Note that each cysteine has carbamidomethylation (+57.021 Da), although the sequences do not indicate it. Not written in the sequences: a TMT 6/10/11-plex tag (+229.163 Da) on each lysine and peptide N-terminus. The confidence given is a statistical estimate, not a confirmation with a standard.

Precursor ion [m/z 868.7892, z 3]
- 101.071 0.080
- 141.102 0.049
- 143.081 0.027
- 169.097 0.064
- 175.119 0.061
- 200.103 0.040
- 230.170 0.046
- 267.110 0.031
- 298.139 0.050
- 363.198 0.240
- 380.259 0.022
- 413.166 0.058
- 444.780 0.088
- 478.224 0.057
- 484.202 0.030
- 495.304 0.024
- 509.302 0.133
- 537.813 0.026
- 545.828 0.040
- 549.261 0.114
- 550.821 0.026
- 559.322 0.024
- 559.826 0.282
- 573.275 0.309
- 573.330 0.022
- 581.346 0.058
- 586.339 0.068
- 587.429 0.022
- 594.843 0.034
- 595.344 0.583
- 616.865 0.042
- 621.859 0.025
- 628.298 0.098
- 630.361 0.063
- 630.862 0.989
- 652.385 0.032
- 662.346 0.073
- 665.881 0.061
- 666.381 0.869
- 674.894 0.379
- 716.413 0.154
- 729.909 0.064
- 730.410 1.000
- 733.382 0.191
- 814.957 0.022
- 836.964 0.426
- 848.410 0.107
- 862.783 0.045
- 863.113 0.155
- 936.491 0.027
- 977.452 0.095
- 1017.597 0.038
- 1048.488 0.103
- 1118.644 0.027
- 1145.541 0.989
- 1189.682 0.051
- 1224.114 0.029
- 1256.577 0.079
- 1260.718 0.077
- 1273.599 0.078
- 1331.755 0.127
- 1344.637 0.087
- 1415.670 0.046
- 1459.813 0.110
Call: KTAEETAAAQPAEDALADSTR
P(correct): 99%
Lower-ranked matches: -
Modified residues: only the fixed ones; Chemical formula: C103[13C]8H184N28[15N]2O41; Bond coverage: 18 of 20; Measured neutral mass: 2603.346 Da
Peaks accounted for:
  730.410 b10^2
  630.862 b8^2
  1145.541 y11
  666.381 b9^2
  595.344 b7^2
  573.275 y11^2
  559.826 b6^2
  363.198 y3
  733.382 y7
  863.113 parent-17^3
  509.302 b5^2
  1331.755 b9
  549.261 y5
  1459.813 b10
  848.410 y8
  1048.488 y10
  628.298 y12-18^2
  977.452 y9
  444.780 b4^2
  1344.637 y13
  101.071 imm. Q
  1256.577 y12-17
  1273.599 y12
  1260.718 b8
  662.346 y6
  586.339 b7-18^2
  169.097 internal-PA
  175.119 y1
  413.166 internal-PAED
  478.224 y4
  1189.682 b7
  298.139 internal-PAE
  141.102 internal-PA-28
  1415.670 y14
  230.170 intact tag
  862.783 parent-18^3
  200.103 internal-AQ
  1017.597 b5
  484.202 internal-PAEDA
  143.081 internal-AA
  1118.644 b6
  936.491 b14^2
  550.821 b6-18^2
  621.859 b8-18^2
  587.429 b1
  380.259 b3^2

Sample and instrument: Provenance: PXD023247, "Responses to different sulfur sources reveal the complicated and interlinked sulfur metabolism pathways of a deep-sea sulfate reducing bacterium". Source organism: Oceanidesulfovibrio marinus. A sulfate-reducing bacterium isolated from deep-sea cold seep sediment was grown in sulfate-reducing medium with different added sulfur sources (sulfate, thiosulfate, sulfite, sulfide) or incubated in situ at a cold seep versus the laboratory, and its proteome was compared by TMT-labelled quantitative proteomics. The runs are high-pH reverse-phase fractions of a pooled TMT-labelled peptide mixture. The sample was digested using trypsin. The mass spectrometer used was Q Exactive Plus, with HCD as the fragmentation method.